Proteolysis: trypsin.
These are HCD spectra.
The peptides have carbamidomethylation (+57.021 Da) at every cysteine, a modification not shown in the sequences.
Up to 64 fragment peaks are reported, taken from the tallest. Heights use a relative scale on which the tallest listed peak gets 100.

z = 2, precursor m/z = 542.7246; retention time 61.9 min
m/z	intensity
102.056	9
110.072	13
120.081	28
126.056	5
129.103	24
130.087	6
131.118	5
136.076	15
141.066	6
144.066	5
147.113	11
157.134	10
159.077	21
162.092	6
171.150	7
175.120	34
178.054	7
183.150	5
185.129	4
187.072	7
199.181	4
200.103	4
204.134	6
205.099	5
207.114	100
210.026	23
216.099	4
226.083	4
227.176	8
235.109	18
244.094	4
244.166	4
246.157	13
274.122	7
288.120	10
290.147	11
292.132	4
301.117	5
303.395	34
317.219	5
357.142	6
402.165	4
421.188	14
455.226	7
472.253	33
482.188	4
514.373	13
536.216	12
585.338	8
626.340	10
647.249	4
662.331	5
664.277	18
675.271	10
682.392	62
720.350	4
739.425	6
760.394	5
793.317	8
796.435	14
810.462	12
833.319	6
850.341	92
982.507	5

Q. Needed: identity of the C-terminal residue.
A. R, that is, arginine.

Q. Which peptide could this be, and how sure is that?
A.
1. SFGEQDMDR (almost certain, 99%)

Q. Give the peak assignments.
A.
- 175.120: y1 +R
- 290.147: y2 +D
- 421.188: y3 +M
- 536.216: y4 +D
- 664.277: y5 +Q
- 793.317: y6 +E
- 850.341: y7 +G
- 235.109: b2 +SF
- 292.132: b3 +G
- 647.249: y5-17
- 833.319: y7-17
- 274.122: b3-18
- 207.114: a2
- 159.077: internal-GE-28
- 187.072: internal-GE
- 205.099: internal-FG
- 216.099: internal-QD-28
- 244.094: internal-QD
- 102.056: immonium E
- 120.081: immonium F

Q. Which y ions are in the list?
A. y1, y2, y3, y4, y5, y6 and y7.